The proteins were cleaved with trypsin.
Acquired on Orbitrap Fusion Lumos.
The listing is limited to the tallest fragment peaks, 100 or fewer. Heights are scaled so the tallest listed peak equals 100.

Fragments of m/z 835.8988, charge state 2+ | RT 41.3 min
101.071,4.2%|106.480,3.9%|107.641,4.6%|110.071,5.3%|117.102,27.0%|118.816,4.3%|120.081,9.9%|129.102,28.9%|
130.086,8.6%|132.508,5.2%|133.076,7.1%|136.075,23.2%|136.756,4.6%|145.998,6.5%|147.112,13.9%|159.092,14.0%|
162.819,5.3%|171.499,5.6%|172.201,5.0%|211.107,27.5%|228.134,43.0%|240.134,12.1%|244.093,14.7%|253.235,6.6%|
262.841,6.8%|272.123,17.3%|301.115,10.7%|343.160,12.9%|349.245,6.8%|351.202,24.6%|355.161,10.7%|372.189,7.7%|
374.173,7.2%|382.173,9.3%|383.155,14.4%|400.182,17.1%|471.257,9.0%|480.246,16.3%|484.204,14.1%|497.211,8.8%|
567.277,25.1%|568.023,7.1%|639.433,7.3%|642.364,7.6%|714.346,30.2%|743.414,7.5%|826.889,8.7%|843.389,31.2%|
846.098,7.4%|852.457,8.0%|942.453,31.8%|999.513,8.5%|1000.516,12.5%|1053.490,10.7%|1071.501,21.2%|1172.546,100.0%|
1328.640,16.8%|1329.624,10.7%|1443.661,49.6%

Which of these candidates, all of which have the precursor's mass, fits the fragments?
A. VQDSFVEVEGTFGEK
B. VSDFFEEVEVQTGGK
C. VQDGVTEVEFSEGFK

C fits best.

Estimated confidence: firm, 99%
Fragment matches:
  101.071 imm(Q)
  120.081 imm(F)
  129.102 y1-H2O
  130.086 y1-NH3
  147.112 y1
  211.107 b2-NH3
  228.134 b2
  244.093 int QD
  272.123 int DGV
  301.115 int QDG
  343.160 b3
  351.202 y3
  372.189 a4
  382.173 b4-H2O
  383.155 b4-NH3
  400.182 b4
  480.246 y4
  567.277 y5
  714.346 y6
  826.889 precursor-H2O²⁺
  843.389 y7
  942.453 y8
  1053.490 y9-H2O
  1071.501 y9
  1172.546 y10
  1328.640 y12
  1443.661 y13